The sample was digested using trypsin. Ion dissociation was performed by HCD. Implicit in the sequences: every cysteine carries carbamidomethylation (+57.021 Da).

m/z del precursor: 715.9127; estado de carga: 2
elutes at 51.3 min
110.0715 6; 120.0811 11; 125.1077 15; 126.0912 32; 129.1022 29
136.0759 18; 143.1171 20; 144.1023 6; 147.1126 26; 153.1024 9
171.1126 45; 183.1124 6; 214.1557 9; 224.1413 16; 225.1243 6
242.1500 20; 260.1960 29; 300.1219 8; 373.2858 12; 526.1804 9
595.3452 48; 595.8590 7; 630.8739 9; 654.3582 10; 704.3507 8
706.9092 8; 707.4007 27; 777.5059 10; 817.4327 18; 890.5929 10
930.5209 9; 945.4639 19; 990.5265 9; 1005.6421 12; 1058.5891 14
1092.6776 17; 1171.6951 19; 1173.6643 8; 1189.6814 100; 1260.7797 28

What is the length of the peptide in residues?
Number of residues: 12.

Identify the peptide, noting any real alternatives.
(+42.01)-KAPSDLYQIILK
Estimated confidence: 99%
Alternative assignments: none close

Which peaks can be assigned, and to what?
129.1022 = y1-H2O | 136.0759 = imm. Y | 143.1171 = a1 | 147.1126 = y1 | 171.1126 = b1 | 214.1557 = a2 | 224.1413 = b2-H2O | 225.1243 = b2-NH3 | 242.1500 = b2 | 260.1960 = y2 | 373.2858 = y3 | 595.3452 = y10++ | 706.9092 = precursor-H2O++ | 707.4007 = precursor-NH3++ | 945.4639 = b8 | 1189.6814 = y10

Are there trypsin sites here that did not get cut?
The missed-cleavage count is 1, with no cut after K1.

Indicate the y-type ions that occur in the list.
y1, y2, y3 and y10.

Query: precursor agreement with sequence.
Taking 715.9163 as the calculated m/z, the error equals -5.0 ppm.